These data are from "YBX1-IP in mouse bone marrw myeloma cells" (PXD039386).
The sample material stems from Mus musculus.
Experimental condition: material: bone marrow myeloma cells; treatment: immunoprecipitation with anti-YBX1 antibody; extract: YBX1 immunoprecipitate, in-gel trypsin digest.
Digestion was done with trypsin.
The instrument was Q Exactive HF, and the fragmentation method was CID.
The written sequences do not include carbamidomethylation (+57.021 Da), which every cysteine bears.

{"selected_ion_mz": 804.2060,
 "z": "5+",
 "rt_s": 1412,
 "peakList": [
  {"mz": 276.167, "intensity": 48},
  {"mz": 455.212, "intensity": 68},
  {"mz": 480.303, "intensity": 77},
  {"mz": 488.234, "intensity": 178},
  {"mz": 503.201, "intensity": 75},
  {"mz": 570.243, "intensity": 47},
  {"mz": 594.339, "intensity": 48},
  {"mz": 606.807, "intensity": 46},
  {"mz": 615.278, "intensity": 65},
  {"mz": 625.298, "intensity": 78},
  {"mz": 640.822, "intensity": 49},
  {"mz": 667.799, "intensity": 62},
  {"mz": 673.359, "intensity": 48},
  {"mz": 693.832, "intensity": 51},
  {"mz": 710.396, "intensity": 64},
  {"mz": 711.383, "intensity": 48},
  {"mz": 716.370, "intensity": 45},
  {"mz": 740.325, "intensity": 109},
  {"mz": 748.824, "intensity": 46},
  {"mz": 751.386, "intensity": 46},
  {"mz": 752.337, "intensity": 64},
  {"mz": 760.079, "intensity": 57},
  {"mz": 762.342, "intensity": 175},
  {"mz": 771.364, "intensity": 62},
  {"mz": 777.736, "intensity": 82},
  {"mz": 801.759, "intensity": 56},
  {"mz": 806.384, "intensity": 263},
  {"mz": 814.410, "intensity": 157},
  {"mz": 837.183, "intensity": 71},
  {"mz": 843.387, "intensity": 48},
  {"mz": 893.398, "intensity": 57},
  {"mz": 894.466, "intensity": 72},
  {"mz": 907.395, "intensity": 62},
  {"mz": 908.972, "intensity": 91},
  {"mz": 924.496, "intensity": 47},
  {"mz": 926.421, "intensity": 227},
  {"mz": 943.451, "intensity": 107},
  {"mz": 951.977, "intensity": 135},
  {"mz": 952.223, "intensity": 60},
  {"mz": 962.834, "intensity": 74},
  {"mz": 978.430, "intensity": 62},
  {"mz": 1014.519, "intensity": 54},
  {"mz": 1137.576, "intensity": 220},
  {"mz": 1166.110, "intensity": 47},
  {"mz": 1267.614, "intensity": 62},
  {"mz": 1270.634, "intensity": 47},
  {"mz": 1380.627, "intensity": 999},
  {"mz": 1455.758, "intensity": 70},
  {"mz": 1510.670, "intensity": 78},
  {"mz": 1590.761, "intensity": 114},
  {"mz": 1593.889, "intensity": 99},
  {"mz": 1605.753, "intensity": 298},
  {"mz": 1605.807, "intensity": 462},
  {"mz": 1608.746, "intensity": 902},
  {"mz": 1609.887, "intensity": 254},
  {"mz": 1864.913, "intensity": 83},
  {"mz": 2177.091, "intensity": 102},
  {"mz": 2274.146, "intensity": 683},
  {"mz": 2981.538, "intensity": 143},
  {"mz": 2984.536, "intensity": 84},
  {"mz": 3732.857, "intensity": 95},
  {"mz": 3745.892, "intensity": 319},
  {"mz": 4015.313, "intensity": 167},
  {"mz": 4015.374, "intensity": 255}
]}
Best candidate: unidentified
Observed mass: 4015.994 Da